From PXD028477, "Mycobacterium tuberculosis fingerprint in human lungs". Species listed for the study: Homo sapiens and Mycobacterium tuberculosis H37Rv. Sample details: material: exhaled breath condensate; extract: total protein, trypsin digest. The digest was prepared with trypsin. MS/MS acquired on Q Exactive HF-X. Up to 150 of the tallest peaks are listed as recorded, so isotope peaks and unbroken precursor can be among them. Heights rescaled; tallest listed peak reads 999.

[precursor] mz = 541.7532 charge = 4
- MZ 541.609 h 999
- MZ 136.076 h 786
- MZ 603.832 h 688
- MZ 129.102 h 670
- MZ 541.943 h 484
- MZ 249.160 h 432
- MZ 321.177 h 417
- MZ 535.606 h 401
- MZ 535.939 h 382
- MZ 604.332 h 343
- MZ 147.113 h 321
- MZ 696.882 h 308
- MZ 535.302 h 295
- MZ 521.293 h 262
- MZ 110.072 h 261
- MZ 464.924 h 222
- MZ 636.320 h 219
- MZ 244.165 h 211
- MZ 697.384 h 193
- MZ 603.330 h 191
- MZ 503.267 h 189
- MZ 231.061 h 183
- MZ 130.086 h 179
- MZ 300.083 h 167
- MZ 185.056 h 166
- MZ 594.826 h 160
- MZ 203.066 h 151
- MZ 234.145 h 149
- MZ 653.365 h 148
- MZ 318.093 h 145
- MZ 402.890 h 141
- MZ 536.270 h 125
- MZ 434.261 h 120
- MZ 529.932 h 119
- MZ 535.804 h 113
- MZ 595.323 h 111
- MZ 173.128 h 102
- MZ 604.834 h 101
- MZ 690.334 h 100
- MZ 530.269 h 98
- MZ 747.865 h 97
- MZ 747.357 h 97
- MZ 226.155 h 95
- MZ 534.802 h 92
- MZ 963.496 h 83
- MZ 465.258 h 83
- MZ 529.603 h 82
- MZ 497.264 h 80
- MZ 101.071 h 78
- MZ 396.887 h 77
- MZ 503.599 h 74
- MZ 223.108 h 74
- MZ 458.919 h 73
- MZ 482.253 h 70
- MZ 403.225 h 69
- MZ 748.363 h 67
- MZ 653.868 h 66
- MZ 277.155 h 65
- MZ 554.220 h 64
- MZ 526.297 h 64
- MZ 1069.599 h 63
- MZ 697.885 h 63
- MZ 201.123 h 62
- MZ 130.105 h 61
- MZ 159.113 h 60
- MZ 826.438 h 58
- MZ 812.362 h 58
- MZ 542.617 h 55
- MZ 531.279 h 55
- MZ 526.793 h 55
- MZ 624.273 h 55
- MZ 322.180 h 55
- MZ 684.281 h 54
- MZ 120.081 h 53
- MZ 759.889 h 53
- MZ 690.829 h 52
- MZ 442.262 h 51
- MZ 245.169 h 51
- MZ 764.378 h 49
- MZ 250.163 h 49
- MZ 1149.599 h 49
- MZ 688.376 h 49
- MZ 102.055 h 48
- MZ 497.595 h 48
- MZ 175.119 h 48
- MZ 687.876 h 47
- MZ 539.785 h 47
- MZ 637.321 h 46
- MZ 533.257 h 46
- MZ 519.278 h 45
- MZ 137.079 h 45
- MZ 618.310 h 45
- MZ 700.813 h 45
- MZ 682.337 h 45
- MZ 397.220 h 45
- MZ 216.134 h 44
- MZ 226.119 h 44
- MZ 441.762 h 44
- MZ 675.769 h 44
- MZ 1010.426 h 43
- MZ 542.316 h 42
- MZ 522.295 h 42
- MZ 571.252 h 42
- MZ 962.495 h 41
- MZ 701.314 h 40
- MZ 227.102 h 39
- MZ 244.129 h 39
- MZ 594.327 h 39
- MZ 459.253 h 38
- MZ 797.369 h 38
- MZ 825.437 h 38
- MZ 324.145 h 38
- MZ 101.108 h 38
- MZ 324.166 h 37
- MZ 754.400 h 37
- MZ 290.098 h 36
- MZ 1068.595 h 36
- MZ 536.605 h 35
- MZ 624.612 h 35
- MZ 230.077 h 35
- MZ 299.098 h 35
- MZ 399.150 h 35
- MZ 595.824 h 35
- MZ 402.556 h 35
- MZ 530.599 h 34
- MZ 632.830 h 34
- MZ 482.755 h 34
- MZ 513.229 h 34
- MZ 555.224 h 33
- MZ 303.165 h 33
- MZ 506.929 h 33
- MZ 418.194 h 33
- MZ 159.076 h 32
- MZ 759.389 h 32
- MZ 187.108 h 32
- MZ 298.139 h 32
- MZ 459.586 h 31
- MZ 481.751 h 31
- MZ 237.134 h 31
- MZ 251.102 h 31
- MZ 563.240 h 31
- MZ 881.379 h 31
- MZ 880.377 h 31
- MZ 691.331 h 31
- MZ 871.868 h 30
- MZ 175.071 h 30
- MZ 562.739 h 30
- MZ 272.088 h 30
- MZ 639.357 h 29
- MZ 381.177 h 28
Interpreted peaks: 147.11 is y1 +K | 234.15 is y2 +S | 321.18 is y3 +S | 434.26 is y4 +I | 521.29 is y5 +S | 636.32 is y6 +D | 764.38 is y7 +Q | 531.28 is b5 | 700.81 is b12++ | 129.10 is y1-H2O | 130.09 is y1-NH3 | 216.13 is y2-H2O | 303.17 is y3-H2O | 618.31 is y6-H2O | 747.36 is y7-NH3 | 101.07 is imm(Q) | 101.11 is imm(K) | 110.07 is imm(H) | 130.11 is y1-H2O iso1 | 322.18 is y3 iso1 | 522.30 is y5 iso1 | 637.32 is y6 iso1 | 701.31 is b12++ iso1 | 748.36 is y7-NH3 iso1
Possible sequences:
#1 DTSKVM(ox)N(-nh3)HIC(cam)SKQDSISSK | 0.65
#2 DTSKVM(ox)NHIC(cam)SKQ(-nh3)DSISSK | 0.05
The peaks do not settle the modification site.
Neutral mass: 2162.984 Da